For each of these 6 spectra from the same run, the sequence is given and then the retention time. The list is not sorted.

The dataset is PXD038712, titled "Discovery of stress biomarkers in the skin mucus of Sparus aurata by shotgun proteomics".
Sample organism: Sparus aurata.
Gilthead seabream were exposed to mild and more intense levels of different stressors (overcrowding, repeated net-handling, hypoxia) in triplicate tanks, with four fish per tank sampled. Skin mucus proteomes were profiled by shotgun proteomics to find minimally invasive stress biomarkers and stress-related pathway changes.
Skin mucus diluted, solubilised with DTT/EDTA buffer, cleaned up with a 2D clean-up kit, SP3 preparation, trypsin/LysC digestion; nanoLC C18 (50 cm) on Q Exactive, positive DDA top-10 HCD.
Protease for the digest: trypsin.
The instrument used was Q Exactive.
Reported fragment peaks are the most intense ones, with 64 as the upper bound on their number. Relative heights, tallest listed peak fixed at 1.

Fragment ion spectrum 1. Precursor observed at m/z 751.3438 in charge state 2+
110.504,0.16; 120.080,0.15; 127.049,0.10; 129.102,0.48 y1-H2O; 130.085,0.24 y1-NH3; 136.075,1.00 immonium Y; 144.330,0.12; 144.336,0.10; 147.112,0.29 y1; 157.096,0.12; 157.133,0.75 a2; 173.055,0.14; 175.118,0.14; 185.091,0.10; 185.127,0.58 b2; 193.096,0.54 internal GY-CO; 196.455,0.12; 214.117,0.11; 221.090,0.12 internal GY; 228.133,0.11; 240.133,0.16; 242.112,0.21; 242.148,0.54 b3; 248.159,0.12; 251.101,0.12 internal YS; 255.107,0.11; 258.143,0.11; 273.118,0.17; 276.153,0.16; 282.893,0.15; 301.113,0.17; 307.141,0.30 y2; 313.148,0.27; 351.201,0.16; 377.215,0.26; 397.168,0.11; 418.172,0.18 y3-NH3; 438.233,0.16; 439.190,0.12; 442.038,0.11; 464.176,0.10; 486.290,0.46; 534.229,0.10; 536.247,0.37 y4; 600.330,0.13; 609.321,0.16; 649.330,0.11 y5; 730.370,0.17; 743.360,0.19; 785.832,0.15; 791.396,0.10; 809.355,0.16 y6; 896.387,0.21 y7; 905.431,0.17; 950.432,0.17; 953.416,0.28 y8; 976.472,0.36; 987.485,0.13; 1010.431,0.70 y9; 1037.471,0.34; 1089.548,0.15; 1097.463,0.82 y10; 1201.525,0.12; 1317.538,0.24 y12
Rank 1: ALGYSGGSC[Carbamidomethyl]LTQC[Carbamidomethyl]K
P(correct): 0.99
RT: 49.2 min

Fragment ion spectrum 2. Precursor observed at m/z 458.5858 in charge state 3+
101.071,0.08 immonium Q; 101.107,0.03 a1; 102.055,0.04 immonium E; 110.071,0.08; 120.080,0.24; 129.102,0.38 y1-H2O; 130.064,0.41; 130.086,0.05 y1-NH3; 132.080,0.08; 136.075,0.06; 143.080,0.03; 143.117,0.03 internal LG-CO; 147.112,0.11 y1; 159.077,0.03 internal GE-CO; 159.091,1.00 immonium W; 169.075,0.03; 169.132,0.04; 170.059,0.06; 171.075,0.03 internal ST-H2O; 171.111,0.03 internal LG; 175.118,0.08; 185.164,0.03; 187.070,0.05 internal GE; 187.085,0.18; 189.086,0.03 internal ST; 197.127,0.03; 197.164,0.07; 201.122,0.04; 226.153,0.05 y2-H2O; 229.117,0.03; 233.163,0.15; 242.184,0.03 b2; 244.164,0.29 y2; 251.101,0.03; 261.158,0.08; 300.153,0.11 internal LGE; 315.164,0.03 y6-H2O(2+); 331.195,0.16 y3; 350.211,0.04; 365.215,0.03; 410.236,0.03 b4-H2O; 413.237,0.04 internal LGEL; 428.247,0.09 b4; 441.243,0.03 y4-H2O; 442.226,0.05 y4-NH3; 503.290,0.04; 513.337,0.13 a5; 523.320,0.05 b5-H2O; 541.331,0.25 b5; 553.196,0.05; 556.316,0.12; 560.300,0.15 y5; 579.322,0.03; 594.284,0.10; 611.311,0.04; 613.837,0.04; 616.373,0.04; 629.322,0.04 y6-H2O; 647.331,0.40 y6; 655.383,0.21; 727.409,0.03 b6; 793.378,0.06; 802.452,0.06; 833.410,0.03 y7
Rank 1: KLGELWSTQSPK
P(correct): 0.99
RT: 69.2 min

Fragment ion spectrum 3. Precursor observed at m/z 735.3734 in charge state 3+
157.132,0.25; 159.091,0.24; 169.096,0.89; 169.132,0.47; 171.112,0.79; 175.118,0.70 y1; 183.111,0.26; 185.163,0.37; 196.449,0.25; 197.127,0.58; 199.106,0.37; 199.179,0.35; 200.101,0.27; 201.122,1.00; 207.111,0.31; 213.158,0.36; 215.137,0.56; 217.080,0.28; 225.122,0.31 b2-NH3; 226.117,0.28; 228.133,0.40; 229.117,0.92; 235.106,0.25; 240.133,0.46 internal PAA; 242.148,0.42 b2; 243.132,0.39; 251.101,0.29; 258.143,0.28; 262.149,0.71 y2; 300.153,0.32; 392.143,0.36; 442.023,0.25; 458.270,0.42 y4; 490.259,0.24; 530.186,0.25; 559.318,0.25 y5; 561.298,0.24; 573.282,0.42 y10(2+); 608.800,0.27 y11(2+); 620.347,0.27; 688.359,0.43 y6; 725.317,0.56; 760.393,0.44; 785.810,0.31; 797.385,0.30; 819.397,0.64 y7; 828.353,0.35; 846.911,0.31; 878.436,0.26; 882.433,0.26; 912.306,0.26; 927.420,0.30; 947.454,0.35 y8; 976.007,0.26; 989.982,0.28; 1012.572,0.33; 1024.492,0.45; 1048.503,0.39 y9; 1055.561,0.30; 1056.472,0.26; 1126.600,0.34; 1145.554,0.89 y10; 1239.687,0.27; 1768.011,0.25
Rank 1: QLSFASSVPAAPTQMETPVSR
P(correct): 0.98
RT: 107.0 min

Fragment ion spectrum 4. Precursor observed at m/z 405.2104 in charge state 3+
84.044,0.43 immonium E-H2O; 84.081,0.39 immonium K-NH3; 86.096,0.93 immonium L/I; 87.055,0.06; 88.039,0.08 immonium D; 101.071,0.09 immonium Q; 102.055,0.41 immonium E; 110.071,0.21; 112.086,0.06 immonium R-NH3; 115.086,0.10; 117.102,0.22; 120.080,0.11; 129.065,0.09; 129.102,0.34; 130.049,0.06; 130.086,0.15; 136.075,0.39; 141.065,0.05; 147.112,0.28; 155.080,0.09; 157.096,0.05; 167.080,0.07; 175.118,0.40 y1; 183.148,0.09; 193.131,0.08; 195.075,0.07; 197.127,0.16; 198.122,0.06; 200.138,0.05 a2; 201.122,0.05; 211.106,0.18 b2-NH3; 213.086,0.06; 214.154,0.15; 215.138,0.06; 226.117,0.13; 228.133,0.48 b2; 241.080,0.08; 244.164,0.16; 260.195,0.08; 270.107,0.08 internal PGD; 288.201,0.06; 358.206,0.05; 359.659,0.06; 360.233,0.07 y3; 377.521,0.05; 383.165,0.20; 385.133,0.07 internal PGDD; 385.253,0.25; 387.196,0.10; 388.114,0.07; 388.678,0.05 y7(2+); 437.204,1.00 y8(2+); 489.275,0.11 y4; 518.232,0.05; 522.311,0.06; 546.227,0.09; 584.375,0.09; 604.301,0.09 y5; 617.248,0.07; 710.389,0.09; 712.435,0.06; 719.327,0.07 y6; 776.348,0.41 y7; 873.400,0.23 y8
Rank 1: VQIPGDDEGKR
P(correct): 0.99
RT: 26.4 min

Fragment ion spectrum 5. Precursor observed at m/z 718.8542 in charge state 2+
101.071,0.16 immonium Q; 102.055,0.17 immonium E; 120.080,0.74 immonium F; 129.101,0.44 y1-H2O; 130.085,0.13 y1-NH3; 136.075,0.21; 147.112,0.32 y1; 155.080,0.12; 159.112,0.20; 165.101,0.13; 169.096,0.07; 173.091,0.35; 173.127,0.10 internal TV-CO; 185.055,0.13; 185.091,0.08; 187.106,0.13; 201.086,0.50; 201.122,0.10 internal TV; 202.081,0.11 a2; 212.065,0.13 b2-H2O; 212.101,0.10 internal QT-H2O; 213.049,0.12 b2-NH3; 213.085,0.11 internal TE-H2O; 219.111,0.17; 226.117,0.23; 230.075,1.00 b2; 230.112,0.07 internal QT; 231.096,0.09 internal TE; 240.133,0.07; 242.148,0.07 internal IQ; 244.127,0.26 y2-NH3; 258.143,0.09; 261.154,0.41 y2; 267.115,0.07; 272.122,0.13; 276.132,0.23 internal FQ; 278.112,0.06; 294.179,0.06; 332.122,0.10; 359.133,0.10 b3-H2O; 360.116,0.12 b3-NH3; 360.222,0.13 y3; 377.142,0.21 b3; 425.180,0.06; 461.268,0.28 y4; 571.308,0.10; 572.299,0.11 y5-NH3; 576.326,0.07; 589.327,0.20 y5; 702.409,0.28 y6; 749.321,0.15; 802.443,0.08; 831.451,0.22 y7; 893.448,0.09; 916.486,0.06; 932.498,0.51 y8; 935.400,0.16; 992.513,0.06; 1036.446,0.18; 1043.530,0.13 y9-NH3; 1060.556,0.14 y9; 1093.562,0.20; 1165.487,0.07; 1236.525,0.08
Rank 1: DNFQTEIQTVNK
P(correct): 0.99
RT: 66.1 min

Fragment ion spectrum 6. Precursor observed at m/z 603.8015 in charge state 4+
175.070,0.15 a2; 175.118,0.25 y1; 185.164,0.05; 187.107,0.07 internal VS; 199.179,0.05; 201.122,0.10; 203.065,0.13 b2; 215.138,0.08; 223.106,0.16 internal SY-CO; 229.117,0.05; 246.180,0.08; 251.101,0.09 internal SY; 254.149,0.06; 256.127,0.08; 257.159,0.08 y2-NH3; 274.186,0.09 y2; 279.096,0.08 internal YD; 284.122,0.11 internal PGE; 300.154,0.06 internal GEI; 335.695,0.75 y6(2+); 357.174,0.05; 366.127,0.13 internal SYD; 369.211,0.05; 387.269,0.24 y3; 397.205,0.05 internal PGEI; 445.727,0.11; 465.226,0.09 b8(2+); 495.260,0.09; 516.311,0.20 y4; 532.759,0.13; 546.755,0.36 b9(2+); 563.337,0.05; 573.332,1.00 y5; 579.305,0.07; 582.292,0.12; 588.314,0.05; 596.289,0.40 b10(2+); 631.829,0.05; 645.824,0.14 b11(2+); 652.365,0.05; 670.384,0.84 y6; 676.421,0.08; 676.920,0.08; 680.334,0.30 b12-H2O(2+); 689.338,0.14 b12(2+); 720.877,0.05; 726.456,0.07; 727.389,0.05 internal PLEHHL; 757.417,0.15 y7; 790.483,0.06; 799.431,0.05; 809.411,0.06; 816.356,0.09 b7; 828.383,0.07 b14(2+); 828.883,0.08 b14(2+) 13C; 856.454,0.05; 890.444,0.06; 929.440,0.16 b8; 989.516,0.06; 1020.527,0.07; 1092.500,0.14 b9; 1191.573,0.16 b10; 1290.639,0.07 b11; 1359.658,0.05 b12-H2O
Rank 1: DSPLEHHLYVVSYDSPGEIVR
P(correct): 0.99
RT: 121.1 min